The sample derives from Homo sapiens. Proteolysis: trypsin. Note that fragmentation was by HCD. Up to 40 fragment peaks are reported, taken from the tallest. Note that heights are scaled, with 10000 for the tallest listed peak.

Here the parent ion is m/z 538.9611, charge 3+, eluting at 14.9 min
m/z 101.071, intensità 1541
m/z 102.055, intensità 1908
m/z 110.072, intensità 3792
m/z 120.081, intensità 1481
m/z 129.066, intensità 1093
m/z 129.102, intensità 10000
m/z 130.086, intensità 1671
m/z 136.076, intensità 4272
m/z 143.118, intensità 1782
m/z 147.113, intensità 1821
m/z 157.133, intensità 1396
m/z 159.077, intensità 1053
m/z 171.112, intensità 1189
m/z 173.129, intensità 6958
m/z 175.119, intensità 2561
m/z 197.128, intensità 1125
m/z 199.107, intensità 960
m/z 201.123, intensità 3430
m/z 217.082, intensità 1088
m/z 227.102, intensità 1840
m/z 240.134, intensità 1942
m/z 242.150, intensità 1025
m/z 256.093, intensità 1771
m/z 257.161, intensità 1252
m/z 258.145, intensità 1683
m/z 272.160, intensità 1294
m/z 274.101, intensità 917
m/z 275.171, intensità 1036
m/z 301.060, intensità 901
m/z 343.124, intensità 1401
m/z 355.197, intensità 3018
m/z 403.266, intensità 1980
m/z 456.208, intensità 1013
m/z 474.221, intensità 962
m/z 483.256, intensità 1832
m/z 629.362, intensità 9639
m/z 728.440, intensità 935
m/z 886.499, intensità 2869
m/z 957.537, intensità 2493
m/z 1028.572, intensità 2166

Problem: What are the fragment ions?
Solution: y_1 +K = 147.113 | y_2 +Q = 275.171 | y_3 +K = 403.266 | y_5 +PE = 629.362 | y_8 +GTV = 886.499 | y_9 +A = 957.537 | y_10 +A = 1028.572 | b_2 +IS = 201.123 | b_5 +DTG = 474.221 | y_1-H2O = 129.102 | y_1-NH3 = 130.086 | y_2-H2O = 257.161 | y_2-NH3 = 258.145 | b_5-H2O = 456.208 | a_2 = 173.129 | AG internal = 129.066 | GL-CO internal = 143.118 | TG internal = 159.077 | GL internal = 171.112 | VP internal = 197.128 | PE-CO internal = 199.107 | DT internal = 217.082 | PE internal = 227.102 | GLA internal = 242.150 | DTG-H2O internal = 256.093 | TGL internal = 272.160 | DTG internal = 274.101 | PEK internal = 355.197 | PEKQ internal = 483.256 | Q immonium = 101.071 | E immonium = 102.055

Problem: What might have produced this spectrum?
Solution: ISDTGLAAGTVPEKQK
ID confidence: confident

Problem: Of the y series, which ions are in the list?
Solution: y1, y2, y3, y5, y8, y9 and y10.